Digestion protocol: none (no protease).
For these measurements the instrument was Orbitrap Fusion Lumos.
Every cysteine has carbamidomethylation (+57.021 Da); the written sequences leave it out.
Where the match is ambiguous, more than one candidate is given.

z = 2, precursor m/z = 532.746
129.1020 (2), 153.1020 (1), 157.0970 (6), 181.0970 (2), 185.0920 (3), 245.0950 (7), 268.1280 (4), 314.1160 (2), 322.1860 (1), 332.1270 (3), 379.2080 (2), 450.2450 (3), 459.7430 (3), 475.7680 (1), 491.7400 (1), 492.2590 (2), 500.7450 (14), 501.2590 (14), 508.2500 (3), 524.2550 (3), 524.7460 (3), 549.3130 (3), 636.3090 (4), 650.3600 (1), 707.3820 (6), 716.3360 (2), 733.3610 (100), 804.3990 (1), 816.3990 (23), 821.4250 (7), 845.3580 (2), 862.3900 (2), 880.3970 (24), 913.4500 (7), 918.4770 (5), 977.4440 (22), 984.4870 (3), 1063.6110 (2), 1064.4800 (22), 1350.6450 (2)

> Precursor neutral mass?
It comes to 1063.477 Da, via (m/z − 1.00728) × 2.

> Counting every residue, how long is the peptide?
Peptide length = 9 residues.

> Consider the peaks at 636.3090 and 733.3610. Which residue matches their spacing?
The gap amounts to 97.0520; the matching residue is proline (P) at residue mass 97.0528.

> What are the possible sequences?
{"SPM(ox)PQERGF": "99%"}

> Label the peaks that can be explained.
157.0970 a2
185.0920 b2
245.0950 int PM(ox)
268.1280 b3-CH4SO
314.1160 b3-H2O
332.1270 b3
379.2080 y3
500.7450 precursor-CH4SO²⁺
508.2500 y4
636.3090 y5
716.3360 y6-NH3
733.3610 y6
816.3990 y7-CH4SO
862.3900 y7-H2O
880.3970 y7
913.4500 y8-CH4SO
977.4440 y8
1064.4800 precursor

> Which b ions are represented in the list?
b2 and b3.

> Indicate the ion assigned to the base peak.
Ion y6 is the peak at m/z 733.3610: the last 6 residues (PQERGF), charge 1+.

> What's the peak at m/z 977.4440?
For m/z 977.4440, the assignment is y8: the last 8 residues (PMPQERGF), charge 1+.